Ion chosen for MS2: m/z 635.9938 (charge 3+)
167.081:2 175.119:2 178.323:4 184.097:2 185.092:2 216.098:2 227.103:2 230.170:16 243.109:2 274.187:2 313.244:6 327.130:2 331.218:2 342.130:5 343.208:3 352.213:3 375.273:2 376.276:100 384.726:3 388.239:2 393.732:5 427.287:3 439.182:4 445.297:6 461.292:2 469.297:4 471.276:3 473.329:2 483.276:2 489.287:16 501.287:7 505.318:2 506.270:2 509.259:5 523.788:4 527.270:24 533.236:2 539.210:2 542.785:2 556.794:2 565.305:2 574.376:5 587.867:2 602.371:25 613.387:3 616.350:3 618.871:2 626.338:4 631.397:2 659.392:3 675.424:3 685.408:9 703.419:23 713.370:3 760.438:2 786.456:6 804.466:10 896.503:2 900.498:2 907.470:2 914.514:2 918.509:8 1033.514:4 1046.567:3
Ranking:
1. (+229.16)-TGTLTTNQM(+15.99)SVC(+47.98)K(+229.16) (0.90)
Monoisotopic mass: 1904.9589 Da
Mass error: +0.3 ppm
Source protein: Sarcoplasmic/endoplasmic reticulum calcium ATPase 1 (Atp2a1, Q8R429)
Position in protein: 353-365
Organism: Mus musculus
Peak annotations: 216.098 [internal TN]; 230.170 [cleaved tag]; 243.109 [internal NQ]; 331.218 [b1]; 376.276 [y1]; 388.239 [b2]; 461.292 [a3]; 471.276 [b3-H2O]; 489.287 [b3]; 509.259 [y2-H2O]; 527.270 [y2]; 574.376 [a4]; 602.371 [b4]; 626.338 [y3]; 675.424 [a5]; 685.408 [b5-H2O]; 703.419 [b5]; 713.370 [y4]; 786.456 [b6-H2O]; 804.466 [b6]; 900.498 [b7-H2O]; 918.509 [b7]; 1046.567 [b8]

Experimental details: Material from Mus musculus was analysed. Experimental condition: strain: C57BL/6J; material: quadriceps muscle; extract: TiO2 phosphopeptide enrichment (acetyl-lysine flow-through); sex: male; mixed groups: young, aged, aged + Corylin, pooled reference. The peptides come from proteins digested with trypsin. The mass spectrometer used for acquisition was Orbitrap Fusion Lumos.